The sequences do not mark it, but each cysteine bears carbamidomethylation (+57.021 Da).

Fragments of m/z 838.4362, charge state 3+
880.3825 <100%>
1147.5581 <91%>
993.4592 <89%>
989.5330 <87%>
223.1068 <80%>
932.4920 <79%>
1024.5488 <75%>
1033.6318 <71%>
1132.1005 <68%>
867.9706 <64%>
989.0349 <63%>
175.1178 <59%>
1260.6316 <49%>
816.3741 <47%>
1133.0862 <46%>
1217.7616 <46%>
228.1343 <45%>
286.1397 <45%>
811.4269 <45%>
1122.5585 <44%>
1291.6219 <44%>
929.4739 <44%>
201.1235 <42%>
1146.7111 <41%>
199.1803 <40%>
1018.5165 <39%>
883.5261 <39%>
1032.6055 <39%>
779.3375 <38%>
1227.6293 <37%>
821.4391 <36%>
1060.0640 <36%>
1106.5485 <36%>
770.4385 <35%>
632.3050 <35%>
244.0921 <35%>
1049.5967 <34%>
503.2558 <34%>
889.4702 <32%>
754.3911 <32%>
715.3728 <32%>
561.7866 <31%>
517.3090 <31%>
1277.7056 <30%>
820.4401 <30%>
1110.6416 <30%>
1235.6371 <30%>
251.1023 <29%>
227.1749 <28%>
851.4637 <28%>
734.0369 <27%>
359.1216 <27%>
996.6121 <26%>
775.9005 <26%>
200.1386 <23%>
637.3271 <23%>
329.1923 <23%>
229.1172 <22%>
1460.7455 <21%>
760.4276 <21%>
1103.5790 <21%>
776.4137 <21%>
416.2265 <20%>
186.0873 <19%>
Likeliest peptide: LSIHDALTMASLIEEEATAKVDR - 99%
Modified residues: none | Formula: C107H181N29O38S | Calculated mass: 2512.2843 Da | Bond coverage: 12 of 22 | Taxon: Bacillus atrophaeus | Neutral mass: 2512.287 Da | Order not shown by the fragments: L1-S2, H4-A6, L7-T8, M9-A10, S11-L12, A17-A19, K20-D22
Peaks accounted for: 175.1178 y1, 201.1235 b2, 517.3090 y4, 561.7866 b11-H2O++, 637.3271 b6, 734.0369 y20+++, 760.4276 y7, 851.4637 b8, 889.4702 y8, 1018.5165 y9, 1103.5790 b21-H2O++, 1122.5585 b11-H2O, 1147.5581 y10, 1235.6371 b12-H2O, 1260.6316 y11, 1460.7455 y13

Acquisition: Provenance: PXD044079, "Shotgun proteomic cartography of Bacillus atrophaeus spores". The analysed material came from Bacillus atrophaeus ATCC 9372. Sample conditions: strain: ATCC 9372; material: spores; extract: SDS-PAGE single band, trypsin digest. Cleaved with trypsin. Spectra were acquired on Q Exactive HF.